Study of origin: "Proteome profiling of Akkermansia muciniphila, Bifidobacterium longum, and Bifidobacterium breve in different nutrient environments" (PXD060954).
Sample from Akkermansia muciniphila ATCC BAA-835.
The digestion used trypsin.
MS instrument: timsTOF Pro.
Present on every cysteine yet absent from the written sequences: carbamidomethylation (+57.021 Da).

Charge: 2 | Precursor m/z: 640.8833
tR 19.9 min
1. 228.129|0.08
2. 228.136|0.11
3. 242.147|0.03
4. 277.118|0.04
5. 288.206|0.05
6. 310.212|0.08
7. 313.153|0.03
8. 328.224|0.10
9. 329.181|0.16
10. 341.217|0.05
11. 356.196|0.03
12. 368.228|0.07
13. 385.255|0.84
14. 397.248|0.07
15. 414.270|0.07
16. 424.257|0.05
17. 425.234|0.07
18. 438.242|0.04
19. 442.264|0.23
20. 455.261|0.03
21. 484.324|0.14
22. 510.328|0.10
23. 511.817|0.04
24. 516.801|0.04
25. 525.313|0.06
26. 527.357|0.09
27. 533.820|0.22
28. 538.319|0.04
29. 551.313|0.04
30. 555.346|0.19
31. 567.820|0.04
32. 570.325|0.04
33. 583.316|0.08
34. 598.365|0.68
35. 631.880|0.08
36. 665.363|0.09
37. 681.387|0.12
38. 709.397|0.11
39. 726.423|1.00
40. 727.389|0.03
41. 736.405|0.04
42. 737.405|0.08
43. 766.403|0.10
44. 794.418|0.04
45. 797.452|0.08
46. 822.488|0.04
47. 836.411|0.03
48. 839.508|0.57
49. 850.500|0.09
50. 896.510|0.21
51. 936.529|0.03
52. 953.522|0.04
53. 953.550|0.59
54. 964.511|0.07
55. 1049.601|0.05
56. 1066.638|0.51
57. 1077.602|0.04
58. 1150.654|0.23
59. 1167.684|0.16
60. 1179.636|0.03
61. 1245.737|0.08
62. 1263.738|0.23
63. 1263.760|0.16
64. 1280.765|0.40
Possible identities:
- ITLNLQNVPLR, probability 99%
Modifications: none
Theoretical neutral mass: 1279.7612 Da
Cleavages seen: 9 of 10
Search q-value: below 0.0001
Protein match: Type II and III secretion system protein (Amuc_1638, B2UM14)
Protein positions: 320-330
Organism: Akkermansia muciniphila
Observed mass: 1279.752 Da
Order taken from the database: L10-R11
Annotation: y2 = 288.21, y3 = 385.26, y4 = 484.32, y5 = 598.37, y6 = 726.42, y7 = 839.51, y8 = 953.55, y9 = 1066.64, y9^2 = 533.82, y10 = 1167.68, b3 = 328.22, b4 = 442.26, b5 = 555.35, b7 = 797.45, b8 = 896.51, y3-NH3 = 368.23, y6-NH3 = 709.40, y7-NH3 = 822.49, y8-NH3 = 936.53, y9-NH3 = 1049.60, y9-NH3^2 = 525.31, y10-NH3 = 1150.65, b3-H2O = 310.21, b4-H2O = 424.26, b4-NH3 = 425.23, b5-NH3 = 538.32, a4 = 414.27, a5 = 527.36, p-H2O^2 = 631.88, p = 1280.77, int LN = 228.14, int LQ = 242.15, int TLN = 329.18, int LNL = 341.22, int LQNV = 455.26